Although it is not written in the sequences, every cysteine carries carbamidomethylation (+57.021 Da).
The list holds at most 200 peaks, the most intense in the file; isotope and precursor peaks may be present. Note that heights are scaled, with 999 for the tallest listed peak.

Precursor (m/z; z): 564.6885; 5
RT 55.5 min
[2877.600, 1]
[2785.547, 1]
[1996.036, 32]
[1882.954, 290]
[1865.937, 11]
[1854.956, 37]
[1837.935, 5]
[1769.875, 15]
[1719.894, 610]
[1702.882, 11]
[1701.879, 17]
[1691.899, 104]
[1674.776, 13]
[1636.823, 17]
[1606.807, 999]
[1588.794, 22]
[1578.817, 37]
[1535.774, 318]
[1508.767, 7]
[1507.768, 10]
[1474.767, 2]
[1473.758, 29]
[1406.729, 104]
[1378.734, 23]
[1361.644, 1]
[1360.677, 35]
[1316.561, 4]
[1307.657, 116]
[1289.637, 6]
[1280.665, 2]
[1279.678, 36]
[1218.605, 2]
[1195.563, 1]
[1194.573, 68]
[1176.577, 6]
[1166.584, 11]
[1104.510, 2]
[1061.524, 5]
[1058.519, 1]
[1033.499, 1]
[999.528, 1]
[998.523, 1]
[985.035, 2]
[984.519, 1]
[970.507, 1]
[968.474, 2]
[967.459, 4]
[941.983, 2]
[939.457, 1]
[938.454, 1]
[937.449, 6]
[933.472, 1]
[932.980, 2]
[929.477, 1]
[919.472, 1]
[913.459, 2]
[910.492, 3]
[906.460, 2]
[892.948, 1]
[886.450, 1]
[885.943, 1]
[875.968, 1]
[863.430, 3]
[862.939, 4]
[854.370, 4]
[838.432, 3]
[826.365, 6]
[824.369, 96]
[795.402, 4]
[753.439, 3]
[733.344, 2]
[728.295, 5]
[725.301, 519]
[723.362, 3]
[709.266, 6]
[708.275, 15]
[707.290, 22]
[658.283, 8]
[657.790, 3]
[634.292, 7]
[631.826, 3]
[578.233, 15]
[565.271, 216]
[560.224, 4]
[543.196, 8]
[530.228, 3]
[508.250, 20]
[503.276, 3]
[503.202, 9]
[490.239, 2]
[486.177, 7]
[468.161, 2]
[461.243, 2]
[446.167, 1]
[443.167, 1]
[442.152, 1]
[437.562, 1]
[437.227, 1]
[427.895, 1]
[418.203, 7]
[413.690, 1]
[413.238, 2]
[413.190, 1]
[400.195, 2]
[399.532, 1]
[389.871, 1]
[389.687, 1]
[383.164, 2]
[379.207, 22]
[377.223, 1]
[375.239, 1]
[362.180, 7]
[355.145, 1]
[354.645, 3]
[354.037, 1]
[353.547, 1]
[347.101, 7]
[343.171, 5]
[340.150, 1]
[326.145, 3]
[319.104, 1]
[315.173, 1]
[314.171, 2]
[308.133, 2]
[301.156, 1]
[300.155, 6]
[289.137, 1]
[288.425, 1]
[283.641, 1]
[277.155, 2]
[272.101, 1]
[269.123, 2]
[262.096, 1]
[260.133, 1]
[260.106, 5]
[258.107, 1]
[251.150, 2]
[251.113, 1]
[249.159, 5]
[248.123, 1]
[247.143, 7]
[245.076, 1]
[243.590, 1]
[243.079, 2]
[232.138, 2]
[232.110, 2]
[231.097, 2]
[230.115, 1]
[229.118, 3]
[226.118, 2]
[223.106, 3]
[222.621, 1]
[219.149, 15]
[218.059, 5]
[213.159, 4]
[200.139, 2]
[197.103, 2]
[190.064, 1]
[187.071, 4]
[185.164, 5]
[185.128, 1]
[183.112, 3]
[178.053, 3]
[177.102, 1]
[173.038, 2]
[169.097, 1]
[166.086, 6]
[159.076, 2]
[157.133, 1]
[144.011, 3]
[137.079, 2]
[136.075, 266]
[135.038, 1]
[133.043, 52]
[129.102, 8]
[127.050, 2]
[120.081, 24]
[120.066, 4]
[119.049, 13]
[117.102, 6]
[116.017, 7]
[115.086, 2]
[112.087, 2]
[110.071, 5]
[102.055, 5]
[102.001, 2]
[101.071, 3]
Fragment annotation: 166.086 [y1 +F] | 223.106 [y2 +G] | 379.207 [y3 +R] | 508.250 [y4 +E] | 725.301 [y6 +CG] | 824.369 [y7 +V] | 937.449 [y8 +L] | 247.143 [b2 +FV] | 375.239 [b3 +K] | 753.439 [b6 +QHL] | 377.223 [b6^2] | 913.459 [b7 +C] | 1194.573 [b10 +GSH] | 1307.657 [b11 +L] | 1406.729 [b12 +V] | 1535.774 [b13 +E] | 1606.807 [b14 +A] | 1719.894 [b15 +L] | 1882.954 [b16 +Y] | 941.983 [b16^2] | 1996.036 [b17 +L] | 998.523 [b17^2] | 362.180 [y3-17] | 490.239 [y4-18] | 707.290 [y6-18] | 708.275 [y6-17] | 1176.577 [b10-18] | 1588.794 [b14-18] | 795.402 [b14-17^2] | 1701.879 [b15-18] | 1865.937 [b16-17] | 932.980 [b16-18^2] | 219.149 [a2] | 1166.584 [a10] | 1378.734 [a12] | 1507.768 [a13] | 1578.817 [a14] | 1691.899 [a15] | 1854.956 [a16] | 157.133 [int. AL-28] | 159.076 [int. GE-28] | 185.128 [int. AL] | 185.164 [int. LV-28] | 187.071 [int. GE] | 190.064 [int. CG-28] | 213.159 [int. LV] | 218.059 [int. CG] | 229.118 [int. VE] | 232.110 [int. VC-28] | 249.159 [int. LY-28] | 251.150 [int. HL] | 260.106 [int. VC] | 277.155 [int. LY] | 300.155 [int. VEA] | 314.171 [int. EAL] | 343.171 [int. GER] | 347.101 [int. CGE] | 400.195 [int. GERG] | 413.238 [int. LVEA] | 442.152 [int. CGSH] | 446.167 [int. VCGE] | 503.202 [int. CGER] | 101.071 [immonium Q] | 102.055 [immonium E] | 110.071 [immonium H] | 112.087 [immonium R-17] | 120.081 [immonium F] | 133.043 [immonium C(cam)] | 136.075 [immonium Y] | 137.079 [immonium Y 13C] | 301.156 [int. VEA 13C] | 315.173 [int. EAL 13C] | 938.454 [y8 13C] | 939.457 [y8 13C2] | 1508.767 [a13 13C] | 1702.882 [b15-18 13C]
Hits: {"FVKQHLCGSHLVEALYLVCGERGF": "90%"}
Modifications: only the fixed ones
Elemental formula: C127H195N35O34S2
Error: +0.5 ppm
Matched intensity: 86%
Backbone bonds with an ion: 17 of 23
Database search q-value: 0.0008
Organism: Mus musculus
Observed mass: 2818.406 Da
Order taken from the database: F1-V2, Q4-L6, G8-H10, C19-G20

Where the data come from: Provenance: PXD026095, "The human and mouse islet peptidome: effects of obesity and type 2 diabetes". Species in the dataset: Homo sapiens and Mus musculus. Protease: none. Acquired on Q Exactive.